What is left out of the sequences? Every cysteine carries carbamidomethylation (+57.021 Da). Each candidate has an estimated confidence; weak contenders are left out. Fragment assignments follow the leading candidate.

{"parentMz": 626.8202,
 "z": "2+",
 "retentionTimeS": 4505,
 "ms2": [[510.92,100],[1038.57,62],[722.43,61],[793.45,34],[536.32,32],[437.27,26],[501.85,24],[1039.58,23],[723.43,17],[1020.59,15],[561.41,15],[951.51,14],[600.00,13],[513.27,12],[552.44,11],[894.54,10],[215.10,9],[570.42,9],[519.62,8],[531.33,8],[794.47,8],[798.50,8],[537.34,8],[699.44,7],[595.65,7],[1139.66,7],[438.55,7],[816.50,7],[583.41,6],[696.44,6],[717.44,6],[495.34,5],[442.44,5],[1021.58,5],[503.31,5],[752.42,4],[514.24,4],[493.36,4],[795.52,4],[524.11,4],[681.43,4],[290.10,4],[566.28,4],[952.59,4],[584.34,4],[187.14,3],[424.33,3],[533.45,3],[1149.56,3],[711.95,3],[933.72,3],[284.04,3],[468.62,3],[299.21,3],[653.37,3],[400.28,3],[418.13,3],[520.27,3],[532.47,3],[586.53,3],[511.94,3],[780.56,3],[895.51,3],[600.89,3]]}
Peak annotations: 290.10 -> y(2); 437.27 -> y(3); 536.32 -> y(4); 722.43 -> y(5); 793.45 -> y(6); 894.54 -> y(7); 951.51 -> y(8); 1038.57 -> y(9); 1139.66 -> y(10); 570.42 -> y(10)++; 215.10 -> b(2); 531.33 -> b(6); 717.44 -> b(7); 816.50 -> b(8); 1020.59 -> y(9)-H2O; 510.92 -> y(9)-H2O++; 561.41 -> y(10)-H2O++; 513.27 -> b(6)-H2O; 699.44 -> b(7)-H2O; 798.50 -> b(8)-H2O; 187.14 -> a(2); 503.31 -> a(6); 514.24 -> b(6)-H2O isotope; 532.47 -> b(6) isotope; 537.34 -> y(4) isotope; 723.43 -> y(5) isotope; 794.47 -> y(6) isotope; 895.51 -> y(7) isotope; 952.59 -> y(8) isotope; 1039.58 -> y(9) isotope
Peptide call: ITSGTAWVFDR, very strong
Molecular formula: C57H85N15O17 | Protein: DUF31 domain-containing protein (mhp244, Q601F8) | Species: Mesomycoplasma hyopneumoniae

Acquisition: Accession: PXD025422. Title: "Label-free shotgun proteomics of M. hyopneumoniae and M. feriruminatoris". Species listed for the study: Mesomycoplasma hyopneumoniae 232 and Mycoplasma feriruminatoris. The digest was prepared with trypsin. Setup: LTQ Orbitrap Velos, CID. Fragment m/z values are accurate only to about 0.5.